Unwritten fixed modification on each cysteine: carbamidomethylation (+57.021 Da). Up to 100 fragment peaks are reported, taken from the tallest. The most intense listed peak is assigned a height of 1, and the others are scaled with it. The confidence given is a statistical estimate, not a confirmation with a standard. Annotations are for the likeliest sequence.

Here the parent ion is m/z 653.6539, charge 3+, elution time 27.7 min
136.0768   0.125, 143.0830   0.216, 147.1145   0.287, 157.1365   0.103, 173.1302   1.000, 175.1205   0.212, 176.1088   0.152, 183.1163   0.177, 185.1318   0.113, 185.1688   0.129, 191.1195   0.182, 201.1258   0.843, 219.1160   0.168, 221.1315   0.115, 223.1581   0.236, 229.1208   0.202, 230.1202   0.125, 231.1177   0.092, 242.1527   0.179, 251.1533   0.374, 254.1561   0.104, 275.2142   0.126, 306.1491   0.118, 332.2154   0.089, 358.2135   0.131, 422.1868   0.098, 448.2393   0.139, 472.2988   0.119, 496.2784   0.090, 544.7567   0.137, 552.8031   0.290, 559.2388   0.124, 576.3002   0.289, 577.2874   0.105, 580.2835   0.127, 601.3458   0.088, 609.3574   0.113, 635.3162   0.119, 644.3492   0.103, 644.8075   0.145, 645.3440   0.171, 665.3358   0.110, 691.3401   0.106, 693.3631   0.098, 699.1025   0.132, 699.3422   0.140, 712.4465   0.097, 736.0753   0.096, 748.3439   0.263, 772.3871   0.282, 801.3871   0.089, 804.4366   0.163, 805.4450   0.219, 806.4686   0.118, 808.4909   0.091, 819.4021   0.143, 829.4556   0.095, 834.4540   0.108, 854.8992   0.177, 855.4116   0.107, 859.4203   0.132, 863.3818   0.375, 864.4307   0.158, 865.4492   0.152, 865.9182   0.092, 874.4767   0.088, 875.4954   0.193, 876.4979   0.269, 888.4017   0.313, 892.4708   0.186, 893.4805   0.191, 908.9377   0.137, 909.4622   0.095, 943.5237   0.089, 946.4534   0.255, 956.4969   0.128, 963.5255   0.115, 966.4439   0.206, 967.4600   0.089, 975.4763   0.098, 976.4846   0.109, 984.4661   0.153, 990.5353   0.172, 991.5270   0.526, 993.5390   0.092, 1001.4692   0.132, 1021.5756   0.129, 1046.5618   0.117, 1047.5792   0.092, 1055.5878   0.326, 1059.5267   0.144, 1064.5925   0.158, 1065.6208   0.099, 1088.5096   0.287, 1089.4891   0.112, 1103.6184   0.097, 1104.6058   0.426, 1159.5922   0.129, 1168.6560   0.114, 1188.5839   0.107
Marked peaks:
- y1, 147.1145
- y14 2+, 772.3871
- y8, 946.4534
- b2, 143.0830
- y9, 1059.5267
- y17 2+, 908.9377
- y7, 859.4203
- b3, 230.1202
- y5, 665.3358
- y10, 1188.5839
- y16 3+, 577.2874
Rank 1: AASGEGGLQELSGHFENQK
Confidence in the match: 0.90
PTMs: none
Chemical formula: C82H127N25O31
Explained intensity: 11%
Bonds covered: 9 of 18
From protein: Drebrin (DBN1, Q16643)
Species: Homo sapiens
Specificity: one end was not made by the enzyme
Order not fixed by the main ion series: G4-E5, G6-Q9, G13-H14, F15-Q18

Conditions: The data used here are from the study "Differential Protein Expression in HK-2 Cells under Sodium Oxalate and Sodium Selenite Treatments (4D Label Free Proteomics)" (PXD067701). Sample from Homo sapiens. Recorded for this sample: strain: HK-2; material: cells. The proteins were cleaved with trypsin. Instrument and fragmentation method: Q Exactive, HCD.